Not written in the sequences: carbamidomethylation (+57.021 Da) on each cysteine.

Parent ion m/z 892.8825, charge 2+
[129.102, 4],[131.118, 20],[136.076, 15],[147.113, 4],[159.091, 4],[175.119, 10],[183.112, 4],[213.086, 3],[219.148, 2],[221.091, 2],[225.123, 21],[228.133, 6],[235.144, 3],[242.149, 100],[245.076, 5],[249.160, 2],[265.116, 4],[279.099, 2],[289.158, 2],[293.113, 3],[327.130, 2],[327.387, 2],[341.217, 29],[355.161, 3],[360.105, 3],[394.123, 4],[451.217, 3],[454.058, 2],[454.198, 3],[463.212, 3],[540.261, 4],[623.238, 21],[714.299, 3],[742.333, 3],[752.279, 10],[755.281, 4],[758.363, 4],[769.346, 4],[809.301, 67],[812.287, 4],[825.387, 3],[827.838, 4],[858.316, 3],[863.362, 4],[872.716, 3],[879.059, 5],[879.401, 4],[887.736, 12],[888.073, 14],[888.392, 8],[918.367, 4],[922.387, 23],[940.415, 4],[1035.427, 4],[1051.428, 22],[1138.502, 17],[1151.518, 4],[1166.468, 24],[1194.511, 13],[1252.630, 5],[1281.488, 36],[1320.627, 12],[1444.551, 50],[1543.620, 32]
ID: LQVYDDELGECCQR [99%]
Mods: only the fixed ones
Molecular formula: C72H113N21O28S2
Theoretical neutral mass: 1783.7505 Da
Error: -0.0 ppm
Bond coverage: 11 of 13
Source protein: HAUS augmin-like complex subunit 7 (HAUS7, Q99871)
Location: 273-286
Precursor neutral mass: 1783.750 Da
Order not fixed by the main ion series: L1-Q2, C12-Q13
Fragment annotation: 136.08 imm. Y, 175.12 y1+, 225.12 b2-NH3+, 228.13 internal QV, 242.15 b2+, 245.08 internal DE, 279.10 internal YD, 341.22 b3+, 360.11 internal DDE, 394.12 internal YDD, 463.21 y3+, 623.24 y4+, 752.28 y5+, 809.30 y6+, 827.84 y13-NH3++, 922.39 y7+, 1051.43 y8+, 1166.47 y9+, 1281.49 y10+, 1444.55 y11+, 1543.62 y12+

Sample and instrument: Source organism: Homo sapiens. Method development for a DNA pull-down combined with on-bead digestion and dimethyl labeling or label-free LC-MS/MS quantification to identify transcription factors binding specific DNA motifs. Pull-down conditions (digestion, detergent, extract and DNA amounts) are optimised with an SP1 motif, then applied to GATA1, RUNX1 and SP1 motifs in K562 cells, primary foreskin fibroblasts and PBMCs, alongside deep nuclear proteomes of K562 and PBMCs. Method used for fragmentation: HCD.